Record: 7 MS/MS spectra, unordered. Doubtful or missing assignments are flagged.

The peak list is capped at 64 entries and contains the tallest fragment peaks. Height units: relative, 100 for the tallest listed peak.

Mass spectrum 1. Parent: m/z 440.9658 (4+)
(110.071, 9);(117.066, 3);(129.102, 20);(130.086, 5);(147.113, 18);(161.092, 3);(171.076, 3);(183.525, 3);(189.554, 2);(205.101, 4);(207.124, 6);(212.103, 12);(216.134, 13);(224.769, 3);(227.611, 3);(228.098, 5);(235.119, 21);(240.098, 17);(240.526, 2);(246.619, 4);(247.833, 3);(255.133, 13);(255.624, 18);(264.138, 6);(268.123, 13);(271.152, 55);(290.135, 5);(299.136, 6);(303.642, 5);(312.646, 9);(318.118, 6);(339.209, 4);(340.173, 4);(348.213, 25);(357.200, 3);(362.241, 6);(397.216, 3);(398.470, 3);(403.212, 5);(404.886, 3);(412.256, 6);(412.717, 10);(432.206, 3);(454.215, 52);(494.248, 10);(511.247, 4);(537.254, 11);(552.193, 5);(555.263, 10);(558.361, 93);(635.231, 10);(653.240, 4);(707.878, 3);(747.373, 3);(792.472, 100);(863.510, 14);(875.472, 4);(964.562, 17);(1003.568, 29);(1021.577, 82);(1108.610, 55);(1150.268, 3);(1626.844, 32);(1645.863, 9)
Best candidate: RNS[Phospho]NTSGTAPHPVSKK
Estimated probability: 99%
Modifications: phosphorylation on S3 | Protein's organism: Exaiptasia diaphana
Assignments: y1 (147.113), y3 (362.241), y5 (558.361), y6^2 (348.213), y7 (792.472), y8 (863.510), y9 (964.562), y10 (1021.577), y11 (1108.610), b2 (271.152), b4 (552.193), b5 (653.240), y1-18 (129.102), y1-17 (130.086), y6-18^2 (339.209), y10-18 (1003.568), b3-98 (340.173), b4-98 (454.215), b4-98^2 (227.611), b5-98 (555.263), b5-18 (635.231), b5-18^2 (318.118), internal-PH-28 (207.124), internal-SK (216.134), internal-PH (235.119), internal-APHP (403.212), internal-PVSK (412.256), imm(H) (110.071)

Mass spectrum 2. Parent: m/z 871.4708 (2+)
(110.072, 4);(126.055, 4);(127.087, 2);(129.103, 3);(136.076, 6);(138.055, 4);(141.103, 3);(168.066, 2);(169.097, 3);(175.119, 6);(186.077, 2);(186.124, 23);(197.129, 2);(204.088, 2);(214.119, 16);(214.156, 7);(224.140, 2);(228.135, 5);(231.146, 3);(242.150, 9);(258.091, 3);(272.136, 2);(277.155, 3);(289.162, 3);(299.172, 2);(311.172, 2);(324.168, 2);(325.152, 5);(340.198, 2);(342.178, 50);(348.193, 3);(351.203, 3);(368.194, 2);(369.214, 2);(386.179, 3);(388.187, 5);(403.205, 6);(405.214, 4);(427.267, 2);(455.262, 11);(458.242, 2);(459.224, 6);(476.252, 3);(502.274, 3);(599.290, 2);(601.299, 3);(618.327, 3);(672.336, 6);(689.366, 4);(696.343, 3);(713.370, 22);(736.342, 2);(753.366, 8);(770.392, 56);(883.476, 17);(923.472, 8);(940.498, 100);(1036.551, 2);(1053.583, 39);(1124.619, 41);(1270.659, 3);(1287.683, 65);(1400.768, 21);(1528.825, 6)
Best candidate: NVQIYAIGLGPNVNNR
Estimated probability: 99%
Modifications: none | Protein's organism: Exaiptasia diaphana
Assignments: y1 (175.119), y2 (289.162), y3 (403.205), y4 (502.274), y6 (713.370), y7 (770.392), y8 (883.476), y9 (940.498), y10 (1053.583), y11 (1124.619), y12 (1287.683), y13 (1400.768), y14 (1528.825), b2 (214.119), b3 (342.178), b4 (455.262), b5 (618.327), b6 (689.366), y2-17 (272.136), y3-17 (386.179), y5-17 (599.290), y6-17 (696.343), y7-17 (753.366), y9-17 (923.472), y10-17 (1036.551), y12-17 (1270.659), b3-18 (324.168), b3-17 (325.152), b5-17 (601.299), b6-17 (672.336), a2 (186.124), a4 (427.267), internal-QI-28 (214.156), internal-VQ (228.135), internal-QI (242.150), internal-IY (277.155), internal-PNV (311.172), internal-IYA (348.193), internal-GPNV (368.194), internal-QIY (405.214), internal-QIYA (476.252), imm(Y) (136.076)

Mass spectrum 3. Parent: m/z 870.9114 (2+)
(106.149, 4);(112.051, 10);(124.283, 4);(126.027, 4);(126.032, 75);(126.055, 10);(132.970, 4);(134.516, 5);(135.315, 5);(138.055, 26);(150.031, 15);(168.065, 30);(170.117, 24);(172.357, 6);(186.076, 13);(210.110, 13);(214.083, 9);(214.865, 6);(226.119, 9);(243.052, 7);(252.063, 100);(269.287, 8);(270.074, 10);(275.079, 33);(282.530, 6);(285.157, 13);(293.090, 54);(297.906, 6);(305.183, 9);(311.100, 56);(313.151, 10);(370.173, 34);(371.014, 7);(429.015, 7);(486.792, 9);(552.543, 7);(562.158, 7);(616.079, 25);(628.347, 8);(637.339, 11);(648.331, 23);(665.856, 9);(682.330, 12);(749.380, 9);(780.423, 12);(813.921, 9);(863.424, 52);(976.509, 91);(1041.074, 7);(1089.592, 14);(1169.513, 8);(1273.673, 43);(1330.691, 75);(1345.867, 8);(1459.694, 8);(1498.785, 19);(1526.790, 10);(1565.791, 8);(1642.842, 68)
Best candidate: S[Phospho]GSVGPSIINTSQQASK
Estimated probability: 65%
Other possibilities: SGS[Phospho]VGPSIINTSQQASK - 30%
Protein's organism: Exaiptasia diaphana
Assignments (best match): y3 (305.183), y6 (648.331), y7 (749.380), y8 (863.424), y9 (976.509), y10 (1089.592), y12 (1273.673), y12^2 (637.339), y13 (1330.691), y13^2 (665.856), y15-18 (1498.785), b3-98 (214.083), b4-98 (313.151), b5-98 (370.173), b9-98 (780.423)

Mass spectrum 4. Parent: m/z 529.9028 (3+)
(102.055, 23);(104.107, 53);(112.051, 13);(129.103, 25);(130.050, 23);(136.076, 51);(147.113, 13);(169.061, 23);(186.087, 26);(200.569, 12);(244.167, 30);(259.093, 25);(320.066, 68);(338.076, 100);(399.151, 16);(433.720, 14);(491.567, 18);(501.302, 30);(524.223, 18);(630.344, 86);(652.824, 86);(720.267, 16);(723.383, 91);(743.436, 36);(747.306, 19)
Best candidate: GQS[Phospho]AEEYLEEKPK
Estimated probability: 99%
Modifications: phosphorylation on S3 | Protein's organism: Exaiptasia diaphana
Assignments: y1 (147.113), y2 (244.167), y4 (501.302), y5 (630.344), y6 (743.436), b2 (186.087), y1-18 (129.103), y11-98^2 (652.824), b2-17 (169.061), b7-98 (747.306), precursor-17^3 (524.223), internal-EE (259.093), imm(E) (102.055), imm(Y) (136.076)

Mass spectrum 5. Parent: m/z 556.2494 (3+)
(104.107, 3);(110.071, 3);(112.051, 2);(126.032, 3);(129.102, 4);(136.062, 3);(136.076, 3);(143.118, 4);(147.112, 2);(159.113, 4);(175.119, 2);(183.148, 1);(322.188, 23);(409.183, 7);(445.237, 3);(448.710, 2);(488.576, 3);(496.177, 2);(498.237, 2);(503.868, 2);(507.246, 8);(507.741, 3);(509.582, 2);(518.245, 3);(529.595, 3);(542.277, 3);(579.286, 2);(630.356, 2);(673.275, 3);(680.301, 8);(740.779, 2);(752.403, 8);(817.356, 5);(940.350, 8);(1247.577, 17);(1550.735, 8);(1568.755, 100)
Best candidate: RSQST[Phospho]PIHQDDFR
Estimated probability: 55%
Other possibilities: RSQS[Phospho]TPIHQDDFR - 25%; RS[Phospho]QSTPIHQDDFR - 15%
Assignments (best match): y1 (175.119), y2 (322.188), y5 (680.301), y6 (817.356), y6^2 (409.183), b11^2 (673.275), b7-98 (752.403), b8-98^2 (445.237), b11-98 (1247.577), internal-HQDD (496.177), imm(H) (110.071)

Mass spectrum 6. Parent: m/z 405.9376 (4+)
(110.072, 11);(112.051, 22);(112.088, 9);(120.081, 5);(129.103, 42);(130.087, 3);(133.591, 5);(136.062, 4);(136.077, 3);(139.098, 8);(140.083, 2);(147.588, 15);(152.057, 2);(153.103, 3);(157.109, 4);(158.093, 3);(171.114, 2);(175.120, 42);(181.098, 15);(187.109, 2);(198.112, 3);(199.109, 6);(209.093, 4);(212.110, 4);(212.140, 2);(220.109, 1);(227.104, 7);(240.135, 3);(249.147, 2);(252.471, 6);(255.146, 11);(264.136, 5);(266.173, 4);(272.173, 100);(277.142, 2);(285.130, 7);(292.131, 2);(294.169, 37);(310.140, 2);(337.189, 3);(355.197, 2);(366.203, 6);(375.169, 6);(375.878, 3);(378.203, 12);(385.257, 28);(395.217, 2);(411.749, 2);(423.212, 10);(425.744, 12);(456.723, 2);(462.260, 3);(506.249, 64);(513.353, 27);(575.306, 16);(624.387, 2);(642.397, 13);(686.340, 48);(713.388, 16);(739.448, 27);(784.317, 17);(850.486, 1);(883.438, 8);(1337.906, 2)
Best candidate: RHET[Phospho]PT[Phospho]PEKIPR
Estimated probability: 99%
Modifications: phosphorylation on T4 and phosphorylation on T6 | Protein's organism: Exaiptasia diaphana
Assignments: y1 (175.120), y2 (272.173), y3 (385.257), y4 (513.353), y5 (642.397), y6 (739.448), b2 (294.169), b2^2 (147.588), b3 (423.212), b3^2 (212.110), y1-18 (157.109), y1-17 (158.093), y2-17 (255.146), y5-18 (624.387), y7-98^2 (411.749), b2-17 (277.142), b4-98 (506.249), b6-98 (784.317), a2 (266.173), a3 (395.217), internal-PE-28 (199.109), internal-PE-18 (209.093), internal-PE (227.104), internal-PEK-18 (337.189), internal-PEK (355.197), imm(H) (110.072), imm(R-17) (112.088)

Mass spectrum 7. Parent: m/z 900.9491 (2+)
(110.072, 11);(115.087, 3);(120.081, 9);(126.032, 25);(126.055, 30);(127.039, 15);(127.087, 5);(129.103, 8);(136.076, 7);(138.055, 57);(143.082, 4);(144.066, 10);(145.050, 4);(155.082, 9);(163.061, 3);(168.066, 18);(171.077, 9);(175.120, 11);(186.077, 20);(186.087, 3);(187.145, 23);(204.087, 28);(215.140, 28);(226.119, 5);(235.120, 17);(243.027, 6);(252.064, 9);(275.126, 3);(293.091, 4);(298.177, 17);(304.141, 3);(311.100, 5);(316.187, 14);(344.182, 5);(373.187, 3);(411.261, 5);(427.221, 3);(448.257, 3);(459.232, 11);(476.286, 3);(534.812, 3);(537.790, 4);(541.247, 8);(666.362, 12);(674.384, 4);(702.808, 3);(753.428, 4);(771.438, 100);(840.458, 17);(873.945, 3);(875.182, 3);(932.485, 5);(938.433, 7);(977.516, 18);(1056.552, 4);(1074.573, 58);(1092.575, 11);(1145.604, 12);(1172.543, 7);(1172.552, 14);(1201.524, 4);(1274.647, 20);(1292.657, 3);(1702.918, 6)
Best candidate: TLTIEAPHS[Phospho]PPTLSTR
Estimated probability: 99%
Modifications: phosphorylation on S9 | Protein's organism: Exaiptasia diaphana
Assignments: y1 (175.120), y4 (476.286), y6 (674.384), y7 (771.438), y8 (938.433), y10 (1172.543), b2 (215.140), b3 (316.187), y7-18 (753.428), y8-98 (840.458), y9-98 (977.516), y10-98 (1074.573), y10-98^2 (537.790), y11-98 (1145.604), y12-98 (1274.647), b3-18 (298.177), b4-18 (411.261), b9-98 (932.485), a2 (187.145), internal-PH (235.120), internal-TIE (344.182), imm(H) (110.072)

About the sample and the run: Species sampled: Exaiptasia diaphana. Phosphoproteomics of the sea anemone Aiptasia comparing aposymbiotic (symbiont-free) and symbiotic anemones. Urea lysis, FASP trypsin/Lys-C digestion, high pH reversed-phase fractionation, TiO2 phosphopeptide enrichment, nanoLC on C18 with Q Exactive HF (DDA) or Orbitrap Fusion Lumos (DIA). Proteins were cut into peptides with trypsin. Fragments with a clear isotope pattern were recalculated as singly charged ions.